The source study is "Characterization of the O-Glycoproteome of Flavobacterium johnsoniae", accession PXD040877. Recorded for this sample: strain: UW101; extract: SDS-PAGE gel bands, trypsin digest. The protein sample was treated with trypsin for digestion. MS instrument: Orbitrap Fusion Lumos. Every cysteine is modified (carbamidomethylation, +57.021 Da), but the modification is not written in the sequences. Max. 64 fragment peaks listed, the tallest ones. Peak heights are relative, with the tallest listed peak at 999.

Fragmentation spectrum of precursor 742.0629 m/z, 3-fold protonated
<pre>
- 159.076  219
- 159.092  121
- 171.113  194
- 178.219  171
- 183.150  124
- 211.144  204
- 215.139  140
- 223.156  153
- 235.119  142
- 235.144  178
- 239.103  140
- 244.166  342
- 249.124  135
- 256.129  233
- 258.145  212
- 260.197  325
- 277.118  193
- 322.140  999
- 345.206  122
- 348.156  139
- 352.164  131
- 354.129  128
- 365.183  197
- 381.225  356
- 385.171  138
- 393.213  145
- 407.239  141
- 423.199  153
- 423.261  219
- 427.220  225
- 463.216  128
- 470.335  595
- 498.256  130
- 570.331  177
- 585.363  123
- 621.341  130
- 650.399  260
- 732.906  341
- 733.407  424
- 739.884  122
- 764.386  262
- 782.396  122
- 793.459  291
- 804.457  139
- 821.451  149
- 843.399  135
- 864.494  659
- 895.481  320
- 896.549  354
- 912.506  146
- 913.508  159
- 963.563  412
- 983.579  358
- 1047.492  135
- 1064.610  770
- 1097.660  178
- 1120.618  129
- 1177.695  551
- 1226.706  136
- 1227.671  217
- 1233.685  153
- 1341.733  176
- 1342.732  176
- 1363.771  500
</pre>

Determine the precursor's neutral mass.
2223.167 Da, obtained as 3 × (m/z − 1.00728).

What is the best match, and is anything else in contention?
TGYVAGGPSAWLTVAE(+14.02)GIVHPK
Match confidence: 0.90

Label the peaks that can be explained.
| m/z | ion |
|---|---|
| 244.17 | y2 |
| 381.23 | y3 |
| 650.40 | y6 |
| 793.46 | y7 |
| 864.49 | y8 |
| 963.56 | y9 |
| 1064.61 | y10 |
| 1177.70 | y11 |
| 1363.77 | y12 |
| 159.08 | b2 |
| 322.14 | b3 |
| 1047.49 | b11 |
| 843.40 | b10-H2O |
| 256.13 | int PSA |
| 407.24 | int GIVH |
| 159.09 | imm. W |

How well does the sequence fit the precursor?
From the calculated m/z, 742.0635, an error of -0.9 ppm follows.